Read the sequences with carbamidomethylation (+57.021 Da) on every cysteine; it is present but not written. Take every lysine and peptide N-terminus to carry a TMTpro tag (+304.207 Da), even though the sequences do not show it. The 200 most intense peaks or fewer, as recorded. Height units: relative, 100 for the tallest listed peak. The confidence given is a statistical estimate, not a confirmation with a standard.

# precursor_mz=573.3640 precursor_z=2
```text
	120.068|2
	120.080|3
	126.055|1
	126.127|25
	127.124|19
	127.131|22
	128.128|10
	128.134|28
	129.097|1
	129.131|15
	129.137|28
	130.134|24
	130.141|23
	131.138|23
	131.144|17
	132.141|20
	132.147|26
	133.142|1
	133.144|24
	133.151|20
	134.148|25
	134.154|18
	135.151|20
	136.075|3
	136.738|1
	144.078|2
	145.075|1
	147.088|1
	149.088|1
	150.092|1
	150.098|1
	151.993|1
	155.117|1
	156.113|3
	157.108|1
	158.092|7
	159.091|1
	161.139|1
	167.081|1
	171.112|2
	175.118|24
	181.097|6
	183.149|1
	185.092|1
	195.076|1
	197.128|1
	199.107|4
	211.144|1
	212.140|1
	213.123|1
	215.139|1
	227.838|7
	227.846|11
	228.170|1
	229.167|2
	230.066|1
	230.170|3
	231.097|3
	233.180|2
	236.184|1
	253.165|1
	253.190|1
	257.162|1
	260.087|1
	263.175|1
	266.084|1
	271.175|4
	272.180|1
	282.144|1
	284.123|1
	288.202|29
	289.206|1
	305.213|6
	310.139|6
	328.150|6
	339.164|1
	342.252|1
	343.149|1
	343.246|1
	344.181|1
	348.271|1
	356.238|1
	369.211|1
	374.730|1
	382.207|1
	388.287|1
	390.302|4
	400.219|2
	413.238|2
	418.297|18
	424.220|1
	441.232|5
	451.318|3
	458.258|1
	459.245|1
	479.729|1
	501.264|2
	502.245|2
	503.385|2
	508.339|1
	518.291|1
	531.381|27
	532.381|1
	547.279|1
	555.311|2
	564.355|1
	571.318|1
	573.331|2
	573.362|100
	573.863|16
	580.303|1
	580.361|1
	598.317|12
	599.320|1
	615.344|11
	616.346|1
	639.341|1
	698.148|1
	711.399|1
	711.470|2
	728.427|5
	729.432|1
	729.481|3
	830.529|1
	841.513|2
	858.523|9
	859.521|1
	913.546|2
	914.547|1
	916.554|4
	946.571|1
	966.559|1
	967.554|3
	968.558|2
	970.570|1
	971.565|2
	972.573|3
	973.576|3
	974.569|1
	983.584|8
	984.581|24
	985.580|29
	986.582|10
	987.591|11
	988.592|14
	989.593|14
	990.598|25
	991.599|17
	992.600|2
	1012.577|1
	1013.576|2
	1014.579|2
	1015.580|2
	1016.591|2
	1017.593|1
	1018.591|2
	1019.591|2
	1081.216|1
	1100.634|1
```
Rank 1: LIPTELR (about even, 50%) / IIPTEIR (about even, 50%)
Observed mass: 1144.713 Da
Assigned peaks under the best match: y1 (175.118); y2 (288.202); y4 (518.291); y5 (615.344); y6 (728.427); b1 (418.297); b2 (531.381); b4 (729.481); b5 (858.523); y1-H2O (157.108); y1-NH3 (158.092); y2-NH3 (271.175); y3-NH3 (400.219); y4-NH3 (501.264); y5-NH3 (598.317); y6-NH3 (711.399); b4-H2O (711.470); a1 (390.302); a2 (503.385); a5 (830.529); p-H2O^2 (564.355); p^2 (573.362); internal-PTE-H2O (310.139); internal-PTE (328.150); internal-TEL (344.181); internal-IPTE (441.232); tag ion (305.213); reporter ion (126.127); reporter ion (127.124); reporter ion (127.131); reporter ion (128.128); reporter ion (128.134); reporter ion (129.131); reporter ion (129.137); reporter ion (130.134); reporter ion (130.141); reporter ion (131.138); reporter ion (131.144); reporter ion (132.141); reporter ion (132.147); reporter ion (133.142); reporter ion (133.144); reporter ion (133.151); reporter ion (134.148); reporter ion (134.154); reporter ion (135.151); y2-NH3 iso1 (272.180); y2 iso1 (289.206); b2 iso1 (532.381); p^2 iso1 (573.863); y5-NH3 iso1 (599.320); y5 iso1 (616.346); y6 iso1 (729.432); b5 iso1 (859.521)

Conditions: The origin of the sample is Homo sapiens. For digestion, trypsin was used. Fragmentation technique: HCD.